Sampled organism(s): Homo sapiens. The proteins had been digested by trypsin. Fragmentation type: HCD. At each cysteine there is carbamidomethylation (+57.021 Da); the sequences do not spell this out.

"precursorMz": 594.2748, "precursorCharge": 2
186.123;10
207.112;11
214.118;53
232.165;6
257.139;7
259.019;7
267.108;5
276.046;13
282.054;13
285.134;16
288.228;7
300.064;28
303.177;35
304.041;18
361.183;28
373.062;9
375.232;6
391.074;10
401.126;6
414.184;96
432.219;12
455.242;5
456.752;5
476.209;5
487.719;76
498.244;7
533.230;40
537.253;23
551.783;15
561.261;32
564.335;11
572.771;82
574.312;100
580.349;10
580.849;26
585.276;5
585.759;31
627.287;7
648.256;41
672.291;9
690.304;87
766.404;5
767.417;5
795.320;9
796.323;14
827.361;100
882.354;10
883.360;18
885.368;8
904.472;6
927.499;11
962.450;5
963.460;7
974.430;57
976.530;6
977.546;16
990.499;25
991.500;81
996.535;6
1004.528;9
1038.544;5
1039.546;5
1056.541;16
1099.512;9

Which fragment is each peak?
186.12 a2
214.12 b2
257.14 int(FH-CO)
267.11 int(HE)
285.13 int(FH)
303.18 y2
361.18 b3
414.18 y6++
432.22 y3
487.72 y7++
498.24 b4
537.25 y8++
561.26 y4
585.76 prec-NH3++
627.29 b5
672.29 y5-H2O
690.30 y5
827.36 y6
885.37 b7
974.43 y7

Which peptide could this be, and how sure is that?
(carb)-AVFHEEEQR
Conf.: 99%

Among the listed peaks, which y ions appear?
y2, y3, y4, y5, y6, y7 and y8.

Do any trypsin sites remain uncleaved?
No, none.